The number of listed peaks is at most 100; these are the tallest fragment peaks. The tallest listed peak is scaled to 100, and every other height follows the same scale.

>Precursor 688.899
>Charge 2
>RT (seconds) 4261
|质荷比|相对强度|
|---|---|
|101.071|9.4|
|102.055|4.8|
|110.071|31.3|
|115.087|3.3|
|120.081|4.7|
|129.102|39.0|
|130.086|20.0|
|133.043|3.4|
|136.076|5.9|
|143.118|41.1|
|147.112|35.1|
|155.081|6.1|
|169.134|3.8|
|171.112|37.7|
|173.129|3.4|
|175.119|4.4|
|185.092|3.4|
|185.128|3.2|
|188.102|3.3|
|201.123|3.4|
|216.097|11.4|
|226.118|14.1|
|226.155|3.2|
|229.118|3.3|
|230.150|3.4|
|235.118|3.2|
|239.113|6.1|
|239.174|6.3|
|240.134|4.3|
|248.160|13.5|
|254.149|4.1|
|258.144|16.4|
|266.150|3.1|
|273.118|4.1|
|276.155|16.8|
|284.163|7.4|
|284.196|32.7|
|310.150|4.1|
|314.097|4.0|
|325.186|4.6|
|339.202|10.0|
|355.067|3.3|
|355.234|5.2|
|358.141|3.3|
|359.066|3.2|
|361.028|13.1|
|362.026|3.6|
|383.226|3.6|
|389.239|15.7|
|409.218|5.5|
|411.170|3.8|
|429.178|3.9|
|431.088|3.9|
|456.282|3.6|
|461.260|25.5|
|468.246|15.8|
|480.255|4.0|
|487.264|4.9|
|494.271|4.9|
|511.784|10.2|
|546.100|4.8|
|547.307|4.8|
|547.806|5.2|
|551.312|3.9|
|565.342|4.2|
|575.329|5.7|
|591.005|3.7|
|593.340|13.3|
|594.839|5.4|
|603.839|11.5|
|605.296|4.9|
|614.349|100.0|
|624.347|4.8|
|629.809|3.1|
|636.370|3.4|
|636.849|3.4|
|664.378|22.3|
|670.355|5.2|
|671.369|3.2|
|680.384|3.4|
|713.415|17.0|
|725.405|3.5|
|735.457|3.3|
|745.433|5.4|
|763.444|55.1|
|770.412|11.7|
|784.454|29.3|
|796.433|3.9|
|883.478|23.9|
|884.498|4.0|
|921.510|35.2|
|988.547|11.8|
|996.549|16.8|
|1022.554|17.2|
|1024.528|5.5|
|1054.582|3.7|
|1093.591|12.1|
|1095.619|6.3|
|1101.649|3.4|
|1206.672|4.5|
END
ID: GILATHAVPQLEK - 0.99
Elemental formula: C62H105N17O18; Calculated monoisotopic mass: 1375.7823 Da; Share of listed intensity explained: 72%; Protein: Dynein axonemal heavy chain 1 (DNAH1, Q9P2D7); Residues: 690-702; Taxon: Homo sapiens; Observed mass: 1375.783 Da
Matched peaks: 101.071 [imm(Q)], 102.055 [imm(E)], 110.071 [imm(H)], 129.102 [y1-H2O], 130.086 [y1-NH3], 143.118 [a2], 147.112 [y1], 171.112 [b2], 185.128 [internal LA], 226.118 [internal PQ], 239.113 [internal TH], 258.144 [y2-H2O], 276.155 [y2], 284.196 [b3], 310.150 [internal ATH], 325.186 [internal VPQ], 339.202 [internal PQL], 355.234 [b4], 389.239 [y3], 409.218 [internal THAV], 456.282 [b5], 461.260 [y8(2+)], 468.246 [internal PQLE], 511.784 [y9(2+)], 547.307 [y10(2+)], 547.806 [y10(2+) iso1], 565.342 [a6], 575.329 [b6-H2O], 593.340 [b6], 594.839 [y11-H2O(2+)], 603.839 [y11(2+)], 614.349 [y5], 664.378 [b7], 680.384 [prec-NH3(2+)], 713.415 [y6], 745.433 [b8-H2O], 763.444 [b8], 784.454 [y7], 921.510 [y8], 988.547 [b10], 1022.554 [y9], 1093.591 [y10], 1101.649 [b11], 1206.672 [y11]

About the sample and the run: The sample derives from Homo sapiens. Conditions of this sample: material: ejaculated spermatozoa. Proteins were subjected to digestion with trypsin. The spectra were recorded with HCD fragmentation.